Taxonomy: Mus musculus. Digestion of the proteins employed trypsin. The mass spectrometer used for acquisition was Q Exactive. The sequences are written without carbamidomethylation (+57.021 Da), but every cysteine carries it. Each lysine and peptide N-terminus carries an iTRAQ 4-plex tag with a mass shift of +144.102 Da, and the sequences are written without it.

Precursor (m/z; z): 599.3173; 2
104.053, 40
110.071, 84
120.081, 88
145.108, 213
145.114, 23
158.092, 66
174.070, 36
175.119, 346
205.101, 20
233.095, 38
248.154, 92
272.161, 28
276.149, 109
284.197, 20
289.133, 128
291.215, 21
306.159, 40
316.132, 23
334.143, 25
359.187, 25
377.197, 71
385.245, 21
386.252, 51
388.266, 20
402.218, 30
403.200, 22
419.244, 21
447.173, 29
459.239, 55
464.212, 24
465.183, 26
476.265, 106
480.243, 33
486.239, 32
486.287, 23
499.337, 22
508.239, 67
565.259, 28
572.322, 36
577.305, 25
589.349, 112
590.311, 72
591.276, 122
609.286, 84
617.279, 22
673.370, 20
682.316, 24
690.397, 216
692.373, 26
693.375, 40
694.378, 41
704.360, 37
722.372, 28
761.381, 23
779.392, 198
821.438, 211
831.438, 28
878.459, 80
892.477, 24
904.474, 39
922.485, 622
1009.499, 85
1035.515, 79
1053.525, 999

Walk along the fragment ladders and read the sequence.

The neutral mass of the precursor (m/z 599.3173, 2+) is 1196.620 Da.

y ladder, read from the C-terminal end, beginning with water plus a proton (19.018):
y1 175.119: +156.101 = R
y2 306.159: +131.040 = M
y3 419.244: +113.085 = L/I
y4 476.265: +57.021 = G
y5 589.349: +113.084 = L/I
y6 690.397: +101.048 = T
y7 821.438: +131.041 = M
y8 922.485: +101.047 = T
From the end of the y ladder to the whole peptide (MH+): 275.14 = M with the terminal +144.10

Series: b; read from: N-terminus; start: a proton (1.007):
b1 276.149: +275.142 = M with the terminal +144.10
b2 377.197: +101.048 = T
b3 508.239: +131.042 = M
b4 609.286: +101.047 = T
b5 722.372: +113.086 = L/I
b6 779.392: +57.020 = G
b7 892.477: +113.085 = L/I
From the end of the b ladder to the whole peptide (MH+, less water): 287.14 = a gap (could be M + R, or T + W, in either order)

The spectrum matches MTMTLGLMR, whose calculated mass is 1196.620 Da. Caveat: nothing in these steps tells L from I.

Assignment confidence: 0.99
Identified fragments: 104.053 imm. M; 145.108 whole tag; 158.092 y1-NH3; 175.119 y1; 205.101 internal TM-CO; 233.095 internal TM; 248.154 a1; 272.161 internal TLG; 276.149 b1; 284.197 internal LGL; 289.133 y2-NH3; 306.159 y2; 316.132 internal TMT-H2O; 334.143 internal TMT; 359.187 b2-H2O; 377.197 b2; 385.245 internal TLGL; 402.218 y3-NH3; 403.200 internal MTLG; 419.244 y3; 459.239 y4-NH3; 476.265 y4; 480.243 a3; 508.239 b3; 572.322 y5-NH3; 589.349 y5; 590.311 precursor-H2O²⁺; 591.276 b4-H2O; 609.286 b4; 673.370 y6-NH3; 690.397 y6; 694.378 a5; 704.360 b5-H2O; 722.372 b5; 761.381 b6-H2O; 779.392 b6; 821.438 y7; 892.477 b7; 904.474 y8-H2O; 922.485 y8